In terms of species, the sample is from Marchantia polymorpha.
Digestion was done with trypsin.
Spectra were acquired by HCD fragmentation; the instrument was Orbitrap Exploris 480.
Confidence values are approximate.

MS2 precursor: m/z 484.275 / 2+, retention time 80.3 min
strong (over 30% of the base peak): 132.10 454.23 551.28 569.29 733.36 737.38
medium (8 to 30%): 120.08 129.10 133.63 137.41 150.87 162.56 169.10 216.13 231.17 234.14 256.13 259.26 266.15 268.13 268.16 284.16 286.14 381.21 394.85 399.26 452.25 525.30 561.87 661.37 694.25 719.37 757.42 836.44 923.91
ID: SPVPTSPAVL - very high
Modifications: none
Molecular formula: C44H74N10O14
Monoisotopic mass: 966.5386 Da
Bonds covered: 5 of 9
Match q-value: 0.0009
Neutral mass: 966.535 Da
Cleavage: one end was not made by the enzyme
Ions assigned:
132.10  y(1)
169.10  int. PA
231.17  y(2)
256.13  int. SPA
266.15  b(3)-H2O
268.13  int. PTS-H2O
268.16  int. PAV
284.16  b(3)
286.14  int. PTS
381.21  b(4)
399.26  y(4)
454.23  int. PTSPA
551.28  b(6)-H2O
569.29  b(6)
719.37  b(8)-H2O
737.38  b(8)